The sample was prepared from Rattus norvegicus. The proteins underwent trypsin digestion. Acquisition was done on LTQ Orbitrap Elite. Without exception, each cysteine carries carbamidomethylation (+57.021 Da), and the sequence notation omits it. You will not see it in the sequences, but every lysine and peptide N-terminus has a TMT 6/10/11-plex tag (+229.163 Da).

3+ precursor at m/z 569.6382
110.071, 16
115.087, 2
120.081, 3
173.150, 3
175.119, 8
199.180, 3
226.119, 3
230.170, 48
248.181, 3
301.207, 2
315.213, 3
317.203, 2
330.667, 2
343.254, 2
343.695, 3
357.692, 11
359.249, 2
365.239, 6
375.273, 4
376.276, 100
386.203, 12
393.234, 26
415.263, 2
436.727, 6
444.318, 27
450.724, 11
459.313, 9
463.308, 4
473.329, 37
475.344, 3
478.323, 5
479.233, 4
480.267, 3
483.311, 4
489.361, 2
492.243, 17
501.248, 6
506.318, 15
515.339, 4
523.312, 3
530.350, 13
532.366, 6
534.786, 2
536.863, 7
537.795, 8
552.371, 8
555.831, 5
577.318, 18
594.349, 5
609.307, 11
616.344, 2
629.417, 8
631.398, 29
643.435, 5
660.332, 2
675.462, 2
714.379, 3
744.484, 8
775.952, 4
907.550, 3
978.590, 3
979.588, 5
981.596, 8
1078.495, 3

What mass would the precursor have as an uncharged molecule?
The expression (m/z − 1.00728) × 3 evaluates to 1705.893 Da.

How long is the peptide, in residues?
11 residues.

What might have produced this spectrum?
  SYEPQEDPGVK (confident)

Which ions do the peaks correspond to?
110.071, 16 [unassigned]
115.087, 2 [unassigned]
120.081, 3 [unassigned]
173.150, 3 [unassigned]
175.119, 8 [unassigned]
199.180, 3 [unassigned]
226.119, 3 [unassigned]
230.170, 48 [tag ion]
248.181, 3 [unassigned]
301.207, 2 [unassigned]
315.213, 3 [y4++]
317.203, 2 [b1+]
330.667, 2 [unassigned]
343.254, 2 [unassigned]
343.695, 3 [unassigned]
357.692, 11 [unassigned]
359.249, 2 [y1-NH3+]
365.239, 6 [unassigned]
375.273, 4 [unassigned]
376.276, 100 [y1+]
386.203, 12 [unassigned]
393.234, 26 [unassigned]
415.263, 2 [unassigned]
436.727, 6 [unassigned]
444.318, 27 [unassigned]
450.724, 11 [unassigned]
459.313, 9 [unassigned]
463.308, 4 [unassigned]
473.329, 37 [unassigned]
475.344, 3 [y2+]
478.323, 5 [unassigned]
479.233, 4 [unassigned]
480.267, 3 [b2+]
483.311, 4 [unassigned]
489.361, 2 [unassigned]
492.243, 17 [unassigned]
501.248, 6 [unassigned]
506.318, 15 [unassigned]
515.339, 4 [y3-NH3+]
523.312, 3 [unassigned]
530.350, 13 [unassigned]
532.366, 6 [y3+]
534.786, 2 [unassigned]
536.863, 7 [unassigned]
537.795, 8 [unassigned]
552.371, 8 [unassigned]
555.831, 5 [unassigned]
577.318, 18 [unassigned]
594.349, 5 [unassigned]
609.307, 11 [b3+]
616.344, 2 [unassigned]
629.417, 8 [y4+]
631.398, 29 [unassigned]
643.435, 5 [unassigned]
660.332, 2 [unassigned]
675.462, 2 [unassigned]
714.379, 3 [unassigned]
744.484, 8 [unassigned]
775.952, 4 [unassigned]
907.550, 3 [unassigned]
978.590, 3 [unassigned]
979.588, 5 [unassigned]
981.596, 8 [unassigned]
1078.495, 3 [b7+]

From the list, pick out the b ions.
b1, b2, b3 and b7.

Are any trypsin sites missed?
Count: 0.

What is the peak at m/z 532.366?
m/z 532.366 corresponds to y3+, i.e. the last 3 residues (GVK), charge 1+.

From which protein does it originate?
Transaldolase (Taldo1, Q9EQS0), residues 205 to 215.